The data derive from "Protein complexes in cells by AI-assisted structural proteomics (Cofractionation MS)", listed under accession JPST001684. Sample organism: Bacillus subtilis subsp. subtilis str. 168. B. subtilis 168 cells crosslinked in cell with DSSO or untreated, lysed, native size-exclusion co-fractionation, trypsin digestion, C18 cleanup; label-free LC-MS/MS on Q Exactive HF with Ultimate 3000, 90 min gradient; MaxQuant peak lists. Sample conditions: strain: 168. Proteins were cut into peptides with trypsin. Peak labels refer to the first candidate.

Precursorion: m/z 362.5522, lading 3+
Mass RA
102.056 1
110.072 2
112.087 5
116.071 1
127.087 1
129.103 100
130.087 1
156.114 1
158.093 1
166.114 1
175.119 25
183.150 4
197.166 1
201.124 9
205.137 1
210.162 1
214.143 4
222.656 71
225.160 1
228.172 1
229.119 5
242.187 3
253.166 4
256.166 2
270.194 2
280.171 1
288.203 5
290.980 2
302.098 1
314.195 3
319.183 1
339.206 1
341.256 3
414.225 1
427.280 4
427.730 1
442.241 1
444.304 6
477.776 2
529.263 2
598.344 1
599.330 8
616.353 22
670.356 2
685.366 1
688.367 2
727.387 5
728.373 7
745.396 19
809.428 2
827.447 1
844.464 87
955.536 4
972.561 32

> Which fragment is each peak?
- 175.119: y1+ +R
- 166.114: y2++ +R
- 444.304: y3+ +L
- 222.656: y3++
- 280.171: y4++ +D
- 616.353: y5+ +G
- 745.396: y6+ +E
- 844.464: y7+ +V
- 972.561: y8+ +K
- 242.187: b2+ +LK
- 341.256: b3+ +V
- 158.093: y1-NH3+
- 314.195: y2-NH3+
- 427.280: y3-NH3+
- 214.143: y3-NH3++
- 598.344: y5-H2O+
- 599.330: y5-NH3+
- 727.387: y6-H2O+
- 728.373: y6-NH3+
- 414.225: y7-NH3++
- 955.536: y8-NH3+
- 477.776: y8-H2O++
- 225.160: b2-NH3+
- 201.124: VE-CO internal
- 228.172: KV internal
- 229.119: VE internal
- 270.194: LR internal
- 302.098: EGD internal
- 442.241: GDLR internal
- 102.056: immonium E
- 112.087: immonium R-NH3

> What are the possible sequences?
LKVEGDLRR (near certain, 99%)